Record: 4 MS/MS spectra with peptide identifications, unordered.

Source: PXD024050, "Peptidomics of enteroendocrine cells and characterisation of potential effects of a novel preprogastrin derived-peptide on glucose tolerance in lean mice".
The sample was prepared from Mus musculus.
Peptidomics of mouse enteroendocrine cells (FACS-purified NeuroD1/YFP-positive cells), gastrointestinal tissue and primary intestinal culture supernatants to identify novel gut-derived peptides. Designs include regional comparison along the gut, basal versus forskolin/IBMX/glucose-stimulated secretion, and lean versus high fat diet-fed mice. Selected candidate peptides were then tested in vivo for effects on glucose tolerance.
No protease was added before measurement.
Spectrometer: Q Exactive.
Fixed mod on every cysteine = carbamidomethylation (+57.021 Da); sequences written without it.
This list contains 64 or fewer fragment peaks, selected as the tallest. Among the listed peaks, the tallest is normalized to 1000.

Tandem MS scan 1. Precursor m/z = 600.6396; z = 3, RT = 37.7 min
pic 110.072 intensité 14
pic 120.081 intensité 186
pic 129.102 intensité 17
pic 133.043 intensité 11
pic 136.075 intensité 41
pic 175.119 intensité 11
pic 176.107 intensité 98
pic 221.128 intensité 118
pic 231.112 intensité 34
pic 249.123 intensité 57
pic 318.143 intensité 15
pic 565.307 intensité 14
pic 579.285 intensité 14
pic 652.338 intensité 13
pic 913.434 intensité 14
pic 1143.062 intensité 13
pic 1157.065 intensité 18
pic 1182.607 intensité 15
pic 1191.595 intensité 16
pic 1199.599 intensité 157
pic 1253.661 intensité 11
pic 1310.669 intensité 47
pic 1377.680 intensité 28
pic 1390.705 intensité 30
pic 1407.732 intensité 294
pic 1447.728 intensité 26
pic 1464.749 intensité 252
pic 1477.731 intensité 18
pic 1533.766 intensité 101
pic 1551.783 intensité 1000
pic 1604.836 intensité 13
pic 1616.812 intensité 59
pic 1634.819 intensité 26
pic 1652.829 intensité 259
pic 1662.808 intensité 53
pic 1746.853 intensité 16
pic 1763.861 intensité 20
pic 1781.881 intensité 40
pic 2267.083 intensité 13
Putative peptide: FTSGPGARISSSSFSRVG
Confidence: 99%
Also possible: n/a
Precursor error: +0.4 ppm
Fragment annotation: [(565.307, "y5"), (652.338, "y6"), (913.434, "y9"), (1253.661, "y12"), (1310.669, "y13"), (1407.732, "y14"), (1464.749, "y15"), (1551.783, "y16"), (1652.829, "y17"), (249.123, "b2"), (1390.705, "y14-NH3"), (1447.728, "y15-NH3"), (1533.766, "y16-H2O"), (1634.819, "y17-H2O"), (231.112, "b2-H2O"), (318.143, "b3-H2O"), (221.128, "a2"), (120.081, "imm F")]

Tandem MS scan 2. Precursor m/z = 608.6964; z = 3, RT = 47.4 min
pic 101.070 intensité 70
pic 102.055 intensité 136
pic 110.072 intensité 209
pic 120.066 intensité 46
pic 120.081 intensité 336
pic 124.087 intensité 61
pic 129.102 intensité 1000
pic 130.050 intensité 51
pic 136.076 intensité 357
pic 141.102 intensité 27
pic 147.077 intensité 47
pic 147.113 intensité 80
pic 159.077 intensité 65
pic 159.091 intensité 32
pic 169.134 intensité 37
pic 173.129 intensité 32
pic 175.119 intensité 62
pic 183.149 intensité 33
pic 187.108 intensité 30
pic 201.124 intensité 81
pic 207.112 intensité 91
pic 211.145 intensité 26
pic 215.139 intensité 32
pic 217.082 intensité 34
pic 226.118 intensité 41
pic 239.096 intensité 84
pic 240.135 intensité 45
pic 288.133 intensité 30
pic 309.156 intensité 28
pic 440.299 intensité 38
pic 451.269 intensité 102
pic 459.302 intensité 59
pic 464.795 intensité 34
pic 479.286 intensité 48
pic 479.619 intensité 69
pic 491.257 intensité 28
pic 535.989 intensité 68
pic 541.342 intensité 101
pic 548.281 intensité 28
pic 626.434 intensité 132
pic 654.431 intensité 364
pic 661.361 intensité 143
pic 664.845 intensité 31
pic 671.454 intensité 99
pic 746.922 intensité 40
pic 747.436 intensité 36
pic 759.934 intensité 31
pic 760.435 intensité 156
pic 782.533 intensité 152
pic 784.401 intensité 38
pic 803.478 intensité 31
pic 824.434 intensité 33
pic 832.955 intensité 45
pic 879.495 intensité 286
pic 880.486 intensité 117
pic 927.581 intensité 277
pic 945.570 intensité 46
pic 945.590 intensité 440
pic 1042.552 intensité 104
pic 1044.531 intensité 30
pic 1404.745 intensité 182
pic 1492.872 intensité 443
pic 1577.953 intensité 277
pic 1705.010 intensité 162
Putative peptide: RGILTLKYPIEHGIIT
Confidence: 90%
Also possible: n/a
Precursor error: +0.3 ppm
Fragment annotation: [(120.066, "y1"), (879.495, "y8"), (1042.552, "y9"), (440.299, "b4"), (541.342, "b5"), (654.431, "b6"), (782.533, "b7"), (945.590, "b8"), (1705.010, "b15"), (102.055, "y1-H2O"), (215.139, "y2-H2O"), (927.581, "b8-H2O"), (626.434, "a6"), (110.072, "imm H"), (136.076, "imm Y")]

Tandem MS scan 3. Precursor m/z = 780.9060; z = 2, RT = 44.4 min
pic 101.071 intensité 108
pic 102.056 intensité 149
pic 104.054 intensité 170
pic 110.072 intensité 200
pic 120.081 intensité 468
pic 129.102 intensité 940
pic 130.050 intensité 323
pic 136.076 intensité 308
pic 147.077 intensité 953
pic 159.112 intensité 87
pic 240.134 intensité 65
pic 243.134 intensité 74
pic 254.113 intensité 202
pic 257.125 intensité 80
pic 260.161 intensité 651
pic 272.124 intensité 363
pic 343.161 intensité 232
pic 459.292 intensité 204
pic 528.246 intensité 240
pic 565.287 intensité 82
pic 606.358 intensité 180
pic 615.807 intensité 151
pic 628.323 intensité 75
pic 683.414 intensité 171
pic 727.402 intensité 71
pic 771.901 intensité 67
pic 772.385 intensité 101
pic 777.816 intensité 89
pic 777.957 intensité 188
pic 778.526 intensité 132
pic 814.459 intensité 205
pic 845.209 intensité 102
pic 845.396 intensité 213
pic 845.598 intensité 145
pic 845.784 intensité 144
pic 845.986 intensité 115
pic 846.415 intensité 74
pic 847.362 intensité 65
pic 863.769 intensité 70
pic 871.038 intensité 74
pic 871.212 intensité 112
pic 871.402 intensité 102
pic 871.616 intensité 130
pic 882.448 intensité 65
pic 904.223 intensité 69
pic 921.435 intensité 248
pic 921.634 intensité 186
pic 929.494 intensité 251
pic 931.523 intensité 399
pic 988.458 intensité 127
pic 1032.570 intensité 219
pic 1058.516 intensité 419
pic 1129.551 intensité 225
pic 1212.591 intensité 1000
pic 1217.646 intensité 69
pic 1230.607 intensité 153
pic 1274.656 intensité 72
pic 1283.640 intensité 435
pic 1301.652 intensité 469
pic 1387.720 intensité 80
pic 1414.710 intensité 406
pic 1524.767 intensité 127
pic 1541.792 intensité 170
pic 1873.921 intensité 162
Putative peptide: LVRSQVMDEATALQ
Confidence: 99%
Also possible: n/a
Precursor error: -0.2 ppm
Fragment annotation: [(147.077, "y1"), (260.161, "y2"), (683.414, "b6"), (814.459, "b7"), (929.494, "b8"), (1058.516, "b9"), (1129.551, "b10"), (565.287, "b10²⁺"), (1230.607, "b11"), (615.807, "b11²⁺"), (1301.652, "b12"), (1414.710, "b13"), (130.050, "y1-NH3"), (243.134, "y2-NH3"), (1212.591, "b11-H2O"), (1283.640, "b12-H2O"), (771.901, "parent-H2O²⁺"), (772.385, "parent-NH3²⁺"), (101.071, "imm Q"), (102.056, "imm E"), (104.054, "imm M")]

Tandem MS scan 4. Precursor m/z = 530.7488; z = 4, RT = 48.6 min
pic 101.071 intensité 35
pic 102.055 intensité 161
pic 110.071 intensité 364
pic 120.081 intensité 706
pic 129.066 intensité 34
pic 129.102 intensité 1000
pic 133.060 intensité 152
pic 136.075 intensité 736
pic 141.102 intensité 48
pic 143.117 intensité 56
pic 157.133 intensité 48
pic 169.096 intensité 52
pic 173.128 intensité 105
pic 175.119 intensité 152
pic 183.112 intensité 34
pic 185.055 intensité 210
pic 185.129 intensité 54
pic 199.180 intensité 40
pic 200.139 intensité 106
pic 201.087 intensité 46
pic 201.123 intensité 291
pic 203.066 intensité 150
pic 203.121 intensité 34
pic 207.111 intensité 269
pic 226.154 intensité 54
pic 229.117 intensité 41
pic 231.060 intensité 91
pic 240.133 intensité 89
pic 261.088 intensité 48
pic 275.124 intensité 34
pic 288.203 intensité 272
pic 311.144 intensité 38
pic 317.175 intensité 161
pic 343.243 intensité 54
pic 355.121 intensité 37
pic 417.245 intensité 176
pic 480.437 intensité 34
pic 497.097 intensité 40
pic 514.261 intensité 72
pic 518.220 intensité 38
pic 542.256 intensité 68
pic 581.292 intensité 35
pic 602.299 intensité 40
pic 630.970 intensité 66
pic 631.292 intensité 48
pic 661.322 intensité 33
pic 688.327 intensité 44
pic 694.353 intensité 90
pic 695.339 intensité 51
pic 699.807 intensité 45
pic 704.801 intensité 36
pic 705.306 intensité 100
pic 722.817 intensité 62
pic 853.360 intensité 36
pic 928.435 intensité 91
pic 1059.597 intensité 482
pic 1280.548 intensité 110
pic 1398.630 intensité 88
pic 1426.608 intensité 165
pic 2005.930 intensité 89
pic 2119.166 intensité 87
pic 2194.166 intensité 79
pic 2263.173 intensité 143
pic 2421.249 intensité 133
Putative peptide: DDMEKIWHHSFYNELR
Confidence: 90%
Also possible: n/a
Precursor error: +3.7 ppm
Fragment annotation: [(175.119, "y1"), (288.203, "y2"), (417.245, "y3"), (694.353, "y5"), (231.060, "b2"), (1426.608, "b11"), (514.261, "y4-NH3"), (704.801, "b11-H2O²⁺"), (705.306, "b11-NH3²⁺"), (203.066, "a2"), (1398.630, "a11"), (102.055, "imm E"), (110.071, "imm H"), (120.081, "imm F"), (136.075, "imm Y")]